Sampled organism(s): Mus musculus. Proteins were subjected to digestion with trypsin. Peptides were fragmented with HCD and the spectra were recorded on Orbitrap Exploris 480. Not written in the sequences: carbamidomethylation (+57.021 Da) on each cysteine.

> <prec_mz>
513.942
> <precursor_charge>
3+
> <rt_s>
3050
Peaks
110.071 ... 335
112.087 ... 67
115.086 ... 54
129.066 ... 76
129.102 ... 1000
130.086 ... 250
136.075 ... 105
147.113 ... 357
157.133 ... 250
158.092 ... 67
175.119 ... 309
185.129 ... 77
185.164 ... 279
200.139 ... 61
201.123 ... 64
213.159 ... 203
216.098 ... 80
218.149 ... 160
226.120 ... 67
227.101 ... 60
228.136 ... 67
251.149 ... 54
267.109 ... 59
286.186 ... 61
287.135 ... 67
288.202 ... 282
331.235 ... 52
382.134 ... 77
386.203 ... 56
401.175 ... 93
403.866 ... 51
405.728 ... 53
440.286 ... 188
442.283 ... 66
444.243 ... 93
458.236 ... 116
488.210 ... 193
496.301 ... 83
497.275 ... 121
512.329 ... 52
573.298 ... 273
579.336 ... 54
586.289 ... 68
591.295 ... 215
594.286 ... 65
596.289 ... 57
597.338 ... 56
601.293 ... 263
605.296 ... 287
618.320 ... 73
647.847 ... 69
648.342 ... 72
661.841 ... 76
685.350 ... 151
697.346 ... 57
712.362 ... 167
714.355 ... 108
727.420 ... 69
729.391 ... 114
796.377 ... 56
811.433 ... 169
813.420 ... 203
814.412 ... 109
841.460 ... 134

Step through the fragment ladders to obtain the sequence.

Precursor (3+) at m/z 513.942: neutral mass 1538.804 Da.

y ladder as read from the C-terminus, with water plus a proton (19.018) as the base:
y1 147.113: +128.095 = K
y2 218.149: +71.036 = A
y3 331.235: +113.086 = L/I
y5 597.338: +266.103 = a gap consistent with E + H
y6 712.362: +115.024 = D
y7 811.433: +99.071 = V
What remains between the final y ion and the whole peptide (MH+)? 728.38 = an unresolved gap

b ladder from the N-terminus, baseline proton = 1.007:
b? 401.175: +400.168 = an unresolved gap
b? 488.210: +87.035 = S
b? 601.293: +113.083 = L/I
b? 729.391: +128.098 = K

Putting the steps together: (400.168 Da)SLKVD(266.103 Da)LAK. This is not a full sequence. L is written for L/I.

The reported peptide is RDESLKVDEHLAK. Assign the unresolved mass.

400.168 Da is RDE, whose residues add up to 400.171.
266.103 Da is EH, whose residues add up to 266.102.
The peptide's calculated mass is 1538.805 Da.

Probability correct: 99%
Fragment matches:
m/z 147.113: y1
m/z 218.149: y2
m/z 331.235: y3
m/z 597.338: y5
m/z 712.362: y6
m/z 811.433: y7
m/z 401.175: b3
m/z 488.210: b4
m/z 601.293: b5
m/z 729.391: b6
m/z 605.296: b10++
m/z 661.841: b11++
m/z 697.346: b12++
m/z 129.102: y1-H2O
m/z 130.086: y1-NH3
m/z 200.139: y2-H2O
m/z 201.123: y2-NH3
m/z 579.336: y5-H2O
m/z 405.728: b7-H2O++
m/z 596.289: b10-H2O++
m/z 573.298: a5
m/z 382.134: int DEH
m/z 110.071: immonium H
m/z 112.087: immonium R-NH3